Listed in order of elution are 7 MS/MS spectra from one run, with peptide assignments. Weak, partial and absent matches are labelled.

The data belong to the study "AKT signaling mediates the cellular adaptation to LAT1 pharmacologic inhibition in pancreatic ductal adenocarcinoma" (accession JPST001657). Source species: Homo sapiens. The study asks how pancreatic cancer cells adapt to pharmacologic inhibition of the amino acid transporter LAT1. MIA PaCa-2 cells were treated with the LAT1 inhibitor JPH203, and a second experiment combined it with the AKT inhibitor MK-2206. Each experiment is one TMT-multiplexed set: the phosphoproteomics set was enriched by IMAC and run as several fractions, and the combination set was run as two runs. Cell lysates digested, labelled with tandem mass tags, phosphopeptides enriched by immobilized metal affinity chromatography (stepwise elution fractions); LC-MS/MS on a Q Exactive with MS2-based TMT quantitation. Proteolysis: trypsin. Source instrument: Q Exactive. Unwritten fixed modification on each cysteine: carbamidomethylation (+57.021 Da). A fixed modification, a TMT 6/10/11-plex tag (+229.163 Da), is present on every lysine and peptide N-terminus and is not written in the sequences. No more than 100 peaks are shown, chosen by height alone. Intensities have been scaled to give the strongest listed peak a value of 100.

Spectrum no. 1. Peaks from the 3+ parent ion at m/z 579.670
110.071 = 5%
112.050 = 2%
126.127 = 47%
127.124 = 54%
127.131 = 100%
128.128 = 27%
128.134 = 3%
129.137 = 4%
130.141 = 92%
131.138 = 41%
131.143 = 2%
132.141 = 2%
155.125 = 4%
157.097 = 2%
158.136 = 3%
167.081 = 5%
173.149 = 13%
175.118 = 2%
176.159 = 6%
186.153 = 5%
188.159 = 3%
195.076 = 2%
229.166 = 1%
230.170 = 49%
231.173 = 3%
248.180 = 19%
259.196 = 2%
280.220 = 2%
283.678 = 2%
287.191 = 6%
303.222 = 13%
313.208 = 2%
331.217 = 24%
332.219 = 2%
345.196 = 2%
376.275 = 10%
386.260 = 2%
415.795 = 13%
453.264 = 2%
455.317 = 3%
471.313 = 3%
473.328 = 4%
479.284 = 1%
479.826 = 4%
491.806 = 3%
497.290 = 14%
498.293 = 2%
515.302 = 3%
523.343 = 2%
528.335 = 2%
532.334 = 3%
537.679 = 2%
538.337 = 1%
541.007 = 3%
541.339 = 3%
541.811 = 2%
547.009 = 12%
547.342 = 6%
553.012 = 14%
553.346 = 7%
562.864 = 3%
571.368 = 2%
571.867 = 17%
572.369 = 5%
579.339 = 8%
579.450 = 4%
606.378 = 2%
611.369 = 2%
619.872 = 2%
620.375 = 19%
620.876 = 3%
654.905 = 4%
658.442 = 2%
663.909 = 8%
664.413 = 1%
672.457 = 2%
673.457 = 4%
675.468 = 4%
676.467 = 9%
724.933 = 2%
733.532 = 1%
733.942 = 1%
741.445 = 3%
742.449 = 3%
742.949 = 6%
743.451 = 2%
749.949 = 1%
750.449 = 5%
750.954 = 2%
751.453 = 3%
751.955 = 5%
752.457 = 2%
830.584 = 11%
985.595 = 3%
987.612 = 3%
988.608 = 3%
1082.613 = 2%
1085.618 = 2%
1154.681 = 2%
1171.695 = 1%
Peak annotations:
- 376.275: y1
- 733.532: y2
- 830.584: y3
- 415.795: y3(2+)
- 479.826: y4(2+)
- 523.343: y5(2+)
- 571.867: y6(2+)
- 331.217: b1
- 471.313: y4-17(2+)
- 562.864: y6-18(2+)
- 606.378: y7-98(2+)
- 654.905: y8-98(2+)
- 497.290: b3-98
- 303.222: a1
- 547.009: prec-98(3+)
- 230.170: intact tag
- 126.127: reporter
- 127.124: reporter
- 127.131: reporter
- 128.128: reporter
- 128.134: reporter
- 129.137: reporter
- 130.141: reporter
- 131.138: reporter
- 131.143: reporter
- 132.141: reporter+i
- 231.173: intact tag+i
- 332.219: b1+i
- 498.293: b3-98+i
- 547.342: prec-98(3+)+i
- 572.369: y6(2+)+i
Candidate sequences:
#1 TPS(+79.97)PSQPKK	85%
#2 TPSPS(+79.97)QPKK	15%
Monoisotopic mass: 1735.9842 Da | Share of listed intensity explained: 68% | Bond coverage: 7 of 8 | Observed mass: 1735.988 Da | Order not shown by the fragments: P2-S3

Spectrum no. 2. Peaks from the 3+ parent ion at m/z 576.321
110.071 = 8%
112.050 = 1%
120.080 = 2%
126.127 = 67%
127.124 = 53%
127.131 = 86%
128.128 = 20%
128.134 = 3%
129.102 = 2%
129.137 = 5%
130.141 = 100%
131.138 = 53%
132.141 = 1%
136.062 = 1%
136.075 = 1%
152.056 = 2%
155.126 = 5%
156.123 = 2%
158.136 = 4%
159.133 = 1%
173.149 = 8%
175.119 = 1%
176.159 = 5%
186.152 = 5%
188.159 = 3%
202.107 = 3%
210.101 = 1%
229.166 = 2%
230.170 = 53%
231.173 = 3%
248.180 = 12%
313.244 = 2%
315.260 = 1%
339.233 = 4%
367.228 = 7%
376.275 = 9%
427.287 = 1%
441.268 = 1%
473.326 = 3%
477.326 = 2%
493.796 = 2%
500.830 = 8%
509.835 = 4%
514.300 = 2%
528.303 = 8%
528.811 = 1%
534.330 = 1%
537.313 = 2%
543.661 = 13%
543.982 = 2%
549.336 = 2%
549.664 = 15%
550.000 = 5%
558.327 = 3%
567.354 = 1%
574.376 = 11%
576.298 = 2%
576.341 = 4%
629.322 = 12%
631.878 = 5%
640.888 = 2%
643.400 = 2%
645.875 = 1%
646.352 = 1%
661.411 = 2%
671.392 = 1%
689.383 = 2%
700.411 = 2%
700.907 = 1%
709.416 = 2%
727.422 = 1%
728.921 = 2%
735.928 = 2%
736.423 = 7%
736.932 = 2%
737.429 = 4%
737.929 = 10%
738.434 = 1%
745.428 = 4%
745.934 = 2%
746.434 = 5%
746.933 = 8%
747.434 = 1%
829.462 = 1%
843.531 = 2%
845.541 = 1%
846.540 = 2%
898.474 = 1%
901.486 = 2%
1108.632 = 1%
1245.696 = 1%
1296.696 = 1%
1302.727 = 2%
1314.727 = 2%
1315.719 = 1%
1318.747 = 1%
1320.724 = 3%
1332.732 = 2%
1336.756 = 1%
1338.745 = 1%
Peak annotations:
- 376.275: y1
- 477.326: y2
- 574.376: y3
- 367.228: b1
- 514.300: b2
- 629.322: b3
- 493.796: b4(2+)
- 643.400: y4-98
- 500.830: y5-98(2+)
- 631.878: y7-98(2+)
- 528.303: b5-98(2+)
- 339.233: a1
- 543.661: prec-98(3+)
- 110.071: immonium H
- 120.080: immonium F
- 230.170: intact tag
- 126.127: reporter
- 127.124: reporter
- 127.131: reporter
- 128.128: reporter
- 128.134: reporter
- 129.137: reporter
- 130.141: reporter
- 131.138: reporter
- 132.141: reporter+i
- 231.173: intact tag+i
Candidate sequences:
#1 HFDKS(+79.97)PTK	99%
Monoisotopic mass: 1725.9424 Da | Share of listed intensity explained: 73% | Bond coverage: 7 of 7 | Observed mass: 1725.941 Da | Order not shown by the fragments: none

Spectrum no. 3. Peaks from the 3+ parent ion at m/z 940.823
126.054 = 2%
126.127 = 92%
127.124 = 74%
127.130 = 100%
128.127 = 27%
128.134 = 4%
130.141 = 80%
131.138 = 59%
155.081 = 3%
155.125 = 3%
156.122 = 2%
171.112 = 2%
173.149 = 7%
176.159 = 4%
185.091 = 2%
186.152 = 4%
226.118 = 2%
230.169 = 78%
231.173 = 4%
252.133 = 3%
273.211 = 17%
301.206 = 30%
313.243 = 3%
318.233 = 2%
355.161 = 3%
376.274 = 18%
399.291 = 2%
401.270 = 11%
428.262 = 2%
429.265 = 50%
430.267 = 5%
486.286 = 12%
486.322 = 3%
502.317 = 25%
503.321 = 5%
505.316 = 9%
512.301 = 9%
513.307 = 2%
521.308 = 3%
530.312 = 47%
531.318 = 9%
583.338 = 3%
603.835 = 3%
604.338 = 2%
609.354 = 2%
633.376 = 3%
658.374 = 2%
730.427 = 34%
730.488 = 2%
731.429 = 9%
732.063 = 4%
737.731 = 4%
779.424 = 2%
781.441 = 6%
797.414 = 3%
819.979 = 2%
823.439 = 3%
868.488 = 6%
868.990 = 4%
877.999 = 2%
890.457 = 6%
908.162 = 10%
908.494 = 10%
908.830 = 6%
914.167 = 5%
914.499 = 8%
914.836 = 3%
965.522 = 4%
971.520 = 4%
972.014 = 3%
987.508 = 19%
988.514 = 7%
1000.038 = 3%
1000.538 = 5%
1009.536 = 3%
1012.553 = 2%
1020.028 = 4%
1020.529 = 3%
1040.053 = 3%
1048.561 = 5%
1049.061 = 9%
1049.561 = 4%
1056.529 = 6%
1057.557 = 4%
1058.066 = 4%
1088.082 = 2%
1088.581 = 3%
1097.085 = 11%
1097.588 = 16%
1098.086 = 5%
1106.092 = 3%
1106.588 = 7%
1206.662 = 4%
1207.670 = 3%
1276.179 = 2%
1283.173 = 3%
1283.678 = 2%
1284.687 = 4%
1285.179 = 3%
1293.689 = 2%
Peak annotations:
- 376.274: y1
- 505.316: y2
- 633.376: y3
- 730.427: y4
- 890.457: y5
- 987.508: y6
- 301.206: b1
- 429.265: b2
- 530.312: b3
- 781.441: b6
- 965.522: b8
- 1056.529: y7-98
- 779.424: y10-98(2+)
- 971.520: y14-98(2+)
- 1000.038: y15-98(2+)
- 1048.561: y16-98(2+)
- 1097.085: y17-98(2+)
- 512.301: b3-18
- 609.354: b4-18
- 868.488: b14-98(2+)
- 273.211: a1
- 401.270: a2
- 502.317: a3
- 908.162: prec-98(3+)
- 155.081: int(PG)
- 185.091: int(PS)
- 226.118: int(PQ)
- 252.133: int(PPG)
- 355.161: int(PQE)
- 230.169: intact tag
- 126.127: reporter
- 127.124: reporter
- 127.130: reporter
- 128.127: reporter
- 128.134: reporter
- 130.141: reporter
- 131.138: reporter
- 231.173: intact tag+i
- 430.267: b2+i
- 503.321: a3+i
- 513.307: b3-18+i
- 531.318: b3+i
- 731.429: y4+i
- 868.990: b14-98(2+)+i
- 908.494: prec-98(3+)+i
- 908.830: prec-98(3+)+2i
- 972.014: y14-98(2+)+i
- 988.514: y6+i
- 1000.538: y15-98(2+)+i
- 1049.061: y16-98(2+)+i
- 1049.561: y16-98(2+)+2i
- 1097.588: y17-98(2+)+i
- 1098.086: y17-98(2+)+2i
Candidate sequences:
#1 AQTPPGPSLSGSKS(+79.97)PCPQEK	90%
#2 AQTPPGPSLSGS(+79.97)KSPCPQEK	10%
Monoisotopic mass: 2819.4497 Da | Share of listed intensity explained: 86% | Bond coverage: 11 of 19 | Observed mass: 2819.447 Da | Order not shown by the fragments: P4-G6, P7-S8, L9-S14

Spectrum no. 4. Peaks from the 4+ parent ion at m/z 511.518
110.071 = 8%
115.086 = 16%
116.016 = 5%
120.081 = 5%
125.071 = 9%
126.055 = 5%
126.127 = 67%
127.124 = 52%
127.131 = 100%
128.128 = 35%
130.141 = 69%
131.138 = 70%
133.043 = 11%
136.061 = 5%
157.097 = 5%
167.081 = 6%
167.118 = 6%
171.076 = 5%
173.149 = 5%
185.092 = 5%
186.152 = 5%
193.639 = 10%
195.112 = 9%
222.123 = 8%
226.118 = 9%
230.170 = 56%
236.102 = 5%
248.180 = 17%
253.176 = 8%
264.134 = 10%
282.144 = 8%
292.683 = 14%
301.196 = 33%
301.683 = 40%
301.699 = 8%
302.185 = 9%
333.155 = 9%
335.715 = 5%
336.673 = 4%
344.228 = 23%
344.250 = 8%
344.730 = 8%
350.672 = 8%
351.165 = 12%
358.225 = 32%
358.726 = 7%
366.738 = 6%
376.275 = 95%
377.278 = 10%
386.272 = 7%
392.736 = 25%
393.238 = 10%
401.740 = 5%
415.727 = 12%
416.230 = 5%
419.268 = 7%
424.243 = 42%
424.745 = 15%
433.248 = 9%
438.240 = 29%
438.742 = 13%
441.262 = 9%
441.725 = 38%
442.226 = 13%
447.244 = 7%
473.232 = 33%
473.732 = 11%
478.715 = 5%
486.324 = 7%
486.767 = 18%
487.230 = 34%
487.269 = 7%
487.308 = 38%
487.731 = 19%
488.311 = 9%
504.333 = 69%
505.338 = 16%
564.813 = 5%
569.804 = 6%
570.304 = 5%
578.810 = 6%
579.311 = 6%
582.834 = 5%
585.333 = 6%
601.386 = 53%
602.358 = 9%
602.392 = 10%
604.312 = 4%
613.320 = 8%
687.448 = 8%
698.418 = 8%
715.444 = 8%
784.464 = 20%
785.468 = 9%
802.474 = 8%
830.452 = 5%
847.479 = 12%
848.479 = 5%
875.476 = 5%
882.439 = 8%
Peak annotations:
- 376.275: y1
- 504.333: y2
- 601.386: y3
- 301.196: y3(2+)
- 386.272: b1
- 193.639: b1(2+)
- 350.672: b3(2+)
- 487.230: b5(2+)
- 486.324: y2-18
- 487.308: y2-17
- 292.683: y3-17(2+)
- 602.358: b3-98
- 301.683: b3-98(2+)
- 715.444: b4-98
- 358.225: b4-98(2+)
- 875.476: b5-98
- 438.240: b5-98(2+)
- 478.715: b5-17(2+)
- 486.767: b6-98(2+)
- 578.810: b8-98(2+)
- 157.097: int(PS-28)
- 167.081: int(PS-18)
- 167.118: int(PP-28)
- 185.092: int(PS)
- 195.112: int(PP)
- 226.118: int(PQ)
- 264.134: int(PPS-18)
- 282.144: int(PPS)
- 120.081: immonium F
- 133.043: immonium C(cam)
- 230.170: intact tag
- 126.127: reporter
- 127.124: reporter
- 127.131: reporter
- 128.128: reporter
- 130.141: reporter
- 131.138: reporter
- 301.699: y3(2+)+i
- 302.185: b3-98(2+)+i
- 358.726: b4-98(2+)+i
- 377.278: y1+i
- 438.742: b5-98(2+)+i
- 487.269: b6-98(2+)+i
- 487.731: b5(2+)+i
- 488.311: y2-17+i
- 505.338: y2+i
- 579.311: b8-98(2+)+i
- 602.392: y3+i
Candidate sequences:
#1 RFS(+79.97)LCPPSSTPQK	99%
Monoisotopic mass: 2042.0426 Da | Share of listed intensity explained: 68% | Bond coverage: 6 of 12 | Observed mass: 2042.043 Da | Order not shown by the fragments: F2-S3, L4-C5, P6-T10

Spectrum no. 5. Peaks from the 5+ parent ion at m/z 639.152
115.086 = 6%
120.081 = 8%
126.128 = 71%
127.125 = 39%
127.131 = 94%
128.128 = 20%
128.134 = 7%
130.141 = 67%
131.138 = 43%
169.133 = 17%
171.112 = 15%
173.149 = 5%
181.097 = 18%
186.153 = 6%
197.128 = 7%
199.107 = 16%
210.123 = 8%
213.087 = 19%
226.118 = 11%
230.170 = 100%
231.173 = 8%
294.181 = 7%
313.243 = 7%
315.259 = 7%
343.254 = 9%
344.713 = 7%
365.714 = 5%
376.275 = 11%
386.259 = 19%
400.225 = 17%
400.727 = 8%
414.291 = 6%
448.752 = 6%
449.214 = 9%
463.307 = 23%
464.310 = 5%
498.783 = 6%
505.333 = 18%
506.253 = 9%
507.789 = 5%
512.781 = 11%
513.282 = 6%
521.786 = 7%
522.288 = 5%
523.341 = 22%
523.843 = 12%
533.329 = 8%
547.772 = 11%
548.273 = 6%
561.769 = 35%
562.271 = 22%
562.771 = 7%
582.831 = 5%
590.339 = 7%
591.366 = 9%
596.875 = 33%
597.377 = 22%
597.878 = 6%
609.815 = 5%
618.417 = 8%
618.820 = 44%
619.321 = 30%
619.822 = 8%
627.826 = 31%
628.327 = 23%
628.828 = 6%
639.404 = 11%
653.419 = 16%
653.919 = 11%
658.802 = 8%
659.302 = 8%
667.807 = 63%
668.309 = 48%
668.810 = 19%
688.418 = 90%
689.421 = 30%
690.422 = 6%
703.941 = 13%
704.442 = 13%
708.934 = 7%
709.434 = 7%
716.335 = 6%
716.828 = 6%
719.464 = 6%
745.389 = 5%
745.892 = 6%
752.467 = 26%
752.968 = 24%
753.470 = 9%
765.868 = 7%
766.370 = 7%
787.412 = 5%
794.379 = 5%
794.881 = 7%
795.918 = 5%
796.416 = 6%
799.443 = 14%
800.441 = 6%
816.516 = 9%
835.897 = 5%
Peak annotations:
- 376.275: y1
- 463.307: y2
- 591.366: y3
- 688.418: y4
- 344.713: y4(2+)
- 523.341: y5(2+)
- 596.875: y6(2+)
- 653.419: y7(2+)
- 703.941: y8(2+)
- 752.467: y9(2+)
- 343.254: b1
- 414.291: b2
- 365.714: b4(2+)
- 449.214: b5(2+)
- 561.769: b7(2+)
- 667.807: b9(2+)
- 716.335: b10(2+)
- 765.868: b11(2+)
- 794.379: b12(2+)
- 799.443: b5-98
- 400.225: b5-98(2+)
- 448.752: b6-98(2+)
- 512.781: b7-98(2+)
- 618.820: b9-98(2+)
- 658.802: b9-18(2+)
- 745.389: b12-98(2+)
- 795.918: b13-98(2+)
- 835.897: b13-18(2+)
- 315.259: a1
- 169.133: int(PV-28)
- 171.112: int(TP-28)
- 181.097: int(TP-18)
- 197.128: int(PV)
- 199.107: int(TP)
- 213.087: int(PD)
- 226.118: int(PQ)
- 505.333: int(FK)
- 618.417: int(IFK)
- 719.464: int(TIFK)
- 816.516: int(PTIFK)
- 120.081: immonium F
- 230.170: intact tag
- 126.128: reporter
- 127.125: reporter
- 127.131: reporter
- 128.128: reporter
- 128.134: reporter
- 130.141: reporter
- 131.138: reporter
- 231.173: intact tag+i
- 400.727: b5-98(2+)+i
- 464.310: y2+i
- 513.282: b7-98(2+)+i
- 523.843: y5(2+)+i
- 562.271: b7(2+)+i
- 562.771: b7(2+)+2i
- 597.377: y6(2+)+i
- 597.878: y6(2+)+2i
- 619.321: b9-98(2+)+i
- 619.822: b9-98(2+)+2i
- 653.919: y7(2+)+i
- 659.302: b9-18(2+)+i
- 668.309: b9(2+)+i
- 668.810: b9(2+)+2i
- 689.421: y4+i
- 690.422: y4+2i
- 704.442: y8(2+)+i
- 745.892: b12-98(2+)+i
- 752.968: y9(2+)+i
- 753.470: y9(2+)+2i
- 766.370: b11(2+)+i
- 794.881: b12(2+)+i
- 796.416: b13-98(2+)+i
- 800.441: b5-98+i
Candidate sequences:
#1 IACRS(+79.97)PQPDPVGTPTIFKPQSK	99%
Monoisotopic mass: 3190.7182 Da | Share of listed intensity explained: 86% | Bond coverage: 18 of 21 | Observed mass: 3190.724 Da | Order not shown by the fragments: C3-R4, P6-Q7, P8-D9

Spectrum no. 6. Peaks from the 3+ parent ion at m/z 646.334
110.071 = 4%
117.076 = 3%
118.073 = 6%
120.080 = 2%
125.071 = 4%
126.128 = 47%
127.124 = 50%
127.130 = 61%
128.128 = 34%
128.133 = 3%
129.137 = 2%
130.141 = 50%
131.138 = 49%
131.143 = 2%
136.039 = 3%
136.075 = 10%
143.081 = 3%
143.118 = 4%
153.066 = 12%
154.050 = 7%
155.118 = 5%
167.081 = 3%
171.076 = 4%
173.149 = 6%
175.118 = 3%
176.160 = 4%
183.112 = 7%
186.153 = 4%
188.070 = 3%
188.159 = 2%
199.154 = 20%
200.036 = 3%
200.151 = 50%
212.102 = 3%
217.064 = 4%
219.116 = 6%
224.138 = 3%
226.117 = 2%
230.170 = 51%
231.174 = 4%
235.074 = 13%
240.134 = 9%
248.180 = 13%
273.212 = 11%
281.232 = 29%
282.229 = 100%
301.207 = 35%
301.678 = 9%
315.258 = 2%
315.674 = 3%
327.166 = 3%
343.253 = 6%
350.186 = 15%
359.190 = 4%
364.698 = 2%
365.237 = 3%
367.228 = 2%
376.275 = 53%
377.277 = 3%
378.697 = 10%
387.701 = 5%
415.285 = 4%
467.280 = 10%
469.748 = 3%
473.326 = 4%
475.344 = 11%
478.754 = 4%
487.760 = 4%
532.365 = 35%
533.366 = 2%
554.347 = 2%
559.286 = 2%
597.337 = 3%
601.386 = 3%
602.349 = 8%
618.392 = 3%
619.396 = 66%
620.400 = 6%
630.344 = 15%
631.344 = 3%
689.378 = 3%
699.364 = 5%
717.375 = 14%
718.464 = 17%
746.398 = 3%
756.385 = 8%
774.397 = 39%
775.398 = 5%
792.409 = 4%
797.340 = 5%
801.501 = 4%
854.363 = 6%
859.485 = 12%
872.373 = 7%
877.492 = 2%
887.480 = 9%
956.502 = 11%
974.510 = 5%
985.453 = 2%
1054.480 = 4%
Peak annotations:
- 376.275: y1
- 475.344: y2
- 532.365: y3
- 619.396: y4
- 718.464: y5
- 301.207: b1
- 872.373: b6
- 985.453: b7
- 601.386: y4-18
- 801.501: y6-64
- 467.280: b3-98
- 630.344: b4-98
- 717.375: b5-98
- 797.340: b5-18
- 774.397: b6-98
- 854.363: b6-18
- 887.480: b7-98
- 974.510: b8-98
- 1054.480: b8-18
- 273.212: a1
- 136.075: immonium Y
- 230.170: intact tag
- 126.128: reporter
- 127.124: reporter
- 127.130: reporter
- 128.128: reporter
- 128.133: reporter
- 129.137: reporter
- 130.141: reporter
- 131.138: reporter
- 131.143: reporter
- 231.174: intact tag+i
- 377.277: y1+i
- 533.366: y3+i
- 620.400: y4+i
- 631.344: b4-98+i
- 775.398: b6-98+i
Candidate sequences:
#1 APS(+79.97)YSGLSM(+15.99)VSGVK	99%
Monoisotopic mass: 1935.9783 Da | Share of listed intensity explained: 60% | Bond coverage: 8 of 13 | Observed mass: 1935.980 Da | Order not shown by the fragments: P2-G6, S8-M9

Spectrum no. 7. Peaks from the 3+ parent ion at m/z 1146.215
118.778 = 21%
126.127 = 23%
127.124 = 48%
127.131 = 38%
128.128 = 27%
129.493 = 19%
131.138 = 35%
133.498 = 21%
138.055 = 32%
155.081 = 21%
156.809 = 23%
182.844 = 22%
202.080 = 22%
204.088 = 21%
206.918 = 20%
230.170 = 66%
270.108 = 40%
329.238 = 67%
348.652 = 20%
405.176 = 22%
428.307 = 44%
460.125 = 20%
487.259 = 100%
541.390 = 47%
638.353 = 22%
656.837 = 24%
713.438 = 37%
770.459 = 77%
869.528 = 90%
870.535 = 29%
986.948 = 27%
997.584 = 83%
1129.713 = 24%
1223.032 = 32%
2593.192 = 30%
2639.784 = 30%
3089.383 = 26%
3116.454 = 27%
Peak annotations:
- 487.259: y5
- 329.238: b1
- 428.307: b2
- 541.390: b3
- 713.438: b5
- 770.459: b6
- 869.528: b7
- 997.584: b8
- 155.081: int(PG)
- 270.108: int(PGD)
- 230.170: intact tag
- 126.127: reporter
- 127.124: reporter
- 127.131: reporter
- 128.128: reporter
- 131.138: reporter
- 870.535: b7+i
Candidate sequences:
#1 VVLGDGVQLPPGDYSTT(+79.97)PGGTLFSTT(+79.97)PGGTR	15%
#2 VVLGDGVQLPPGDYSTTPGGTLFS(+79.97)TT(+79.97)PGGTR	10%
#3 VVLGDGVQLPPGDYSTTPGGT(+79.97)LFSTT(+79.97)PGGTR	5%
#4 VVLGDGVQLPPGDY(+79.97)STTPGGTLFSTT(+79.97)PGGTR	5%
Observed mass: 3435.623 Da